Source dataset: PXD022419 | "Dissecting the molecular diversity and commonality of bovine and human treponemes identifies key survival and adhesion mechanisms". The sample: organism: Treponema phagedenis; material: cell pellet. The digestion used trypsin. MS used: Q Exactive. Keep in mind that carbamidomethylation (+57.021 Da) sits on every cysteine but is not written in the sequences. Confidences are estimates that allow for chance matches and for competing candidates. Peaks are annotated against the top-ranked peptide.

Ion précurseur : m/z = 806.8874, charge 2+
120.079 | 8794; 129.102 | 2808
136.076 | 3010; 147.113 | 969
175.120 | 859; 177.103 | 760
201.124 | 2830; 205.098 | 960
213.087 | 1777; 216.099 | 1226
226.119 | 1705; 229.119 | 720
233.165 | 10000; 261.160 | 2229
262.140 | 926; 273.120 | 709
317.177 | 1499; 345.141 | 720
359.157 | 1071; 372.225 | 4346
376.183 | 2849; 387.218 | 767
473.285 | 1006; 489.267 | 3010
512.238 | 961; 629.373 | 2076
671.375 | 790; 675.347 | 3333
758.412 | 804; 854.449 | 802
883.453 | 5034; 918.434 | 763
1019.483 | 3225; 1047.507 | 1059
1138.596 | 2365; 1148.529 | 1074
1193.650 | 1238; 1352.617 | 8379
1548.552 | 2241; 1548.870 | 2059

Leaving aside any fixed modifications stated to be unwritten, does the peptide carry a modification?
No, none.

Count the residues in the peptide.
Residue count: 13.

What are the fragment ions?
y1-H2O at 129.102, y1 at 147.113, int(GF-CO) at 177.103, int(GF) at 205.098, a2 at 233.165, b2 at 261.160, y2 at 262.140, int(ETN) at 345.141, y3-NH3 at 359.157, y3 at 376.183, y4 at 489.267, y5 at 675.347, y7 at 918.434, y8 at 1019.483, y9 at 1148.529, y11 at 1352.617

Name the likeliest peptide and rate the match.
FIGFETNEWLNDK (prob. 99%)
Probably co-isolated: NTGIQSFITGQEEMPDIADPQK (3+, m/z 807.06): b2 at 216.099, b3 at 273.120, y3 at 372.225, y6 at 671.375, y8 at 883.453